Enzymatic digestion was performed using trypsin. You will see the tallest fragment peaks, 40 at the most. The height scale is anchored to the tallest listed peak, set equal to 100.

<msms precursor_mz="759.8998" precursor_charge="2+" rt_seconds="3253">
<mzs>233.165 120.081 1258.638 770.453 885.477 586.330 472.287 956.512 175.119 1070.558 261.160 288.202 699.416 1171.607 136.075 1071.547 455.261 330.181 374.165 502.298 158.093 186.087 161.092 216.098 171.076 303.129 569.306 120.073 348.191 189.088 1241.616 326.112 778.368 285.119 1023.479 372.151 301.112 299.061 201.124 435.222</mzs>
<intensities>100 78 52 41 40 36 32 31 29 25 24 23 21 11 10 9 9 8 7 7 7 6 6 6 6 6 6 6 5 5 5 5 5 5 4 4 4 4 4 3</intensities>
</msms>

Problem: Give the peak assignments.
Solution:
175.119 → y1
472.287 → y4
586.330 → y5
699.416 → y6
770.453 → y7
885.477 → y8
956.512 → y9
1070.558 → y10
1171.607 → y11
1258.638 → y12
261.160 → b2
348.191 → b3
158.093 → y1-NH3
455.261 → y4-NH3
569.306 → y5-NH3
1241.616 → y12-NH3
330.181 → b3-H2O
233.165 → a2
161.092 → internal ST-CO
171.076 → internal ST-H2O
186.087 → internal NA
189.088 → internal ST
201.124 → internal IS
216.098 → internal TN
285.119 → internal STN-H2O
301.112 → internal NAD
303.129 → internal STN
372.151 → internal NADA
374.165 → internal STNA
120.081 → Imm-F

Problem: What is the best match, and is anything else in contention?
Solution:
1. FISTNADAINPTVR 0.99

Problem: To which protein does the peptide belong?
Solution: Uncharacterized protein (PTSG_05385, F2UA97, Salpingoeca rosetta), residues 579 to 592.